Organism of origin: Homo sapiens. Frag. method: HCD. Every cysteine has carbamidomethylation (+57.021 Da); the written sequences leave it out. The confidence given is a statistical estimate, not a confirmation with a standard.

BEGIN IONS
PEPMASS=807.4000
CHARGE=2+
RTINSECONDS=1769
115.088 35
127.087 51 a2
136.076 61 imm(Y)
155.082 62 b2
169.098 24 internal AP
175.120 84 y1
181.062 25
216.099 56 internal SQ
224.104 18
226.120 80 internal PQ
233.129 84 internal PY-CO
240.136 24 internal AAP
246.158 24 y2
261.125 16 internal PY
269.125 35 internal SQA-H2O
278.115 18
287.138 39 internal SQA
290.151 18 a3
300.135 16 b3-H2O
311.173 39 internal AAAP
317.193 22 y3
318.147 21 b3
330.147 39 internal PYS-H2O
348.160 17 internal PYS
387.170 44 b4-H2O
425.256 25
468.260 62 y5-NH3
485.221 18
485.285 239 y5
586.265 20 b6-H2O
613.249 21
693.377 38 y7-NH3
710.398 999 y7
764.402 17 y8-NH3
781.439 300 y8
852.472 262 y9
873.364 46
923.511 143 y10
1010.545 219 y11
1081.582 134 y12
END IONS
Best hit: GPYSQASAAAPQPAAAR
Confidence: 0.90
PTMs: none
Molecular formula: C69H108N22O23
Calculated monoisotopic mass: 1612.7958 Da
Backbone bonds with an ion: 12 of 16
Protein match: Rabphilin-3A (RPH3A, Q9Y2J0)
Residues: 354-370
Species: Homo sapiens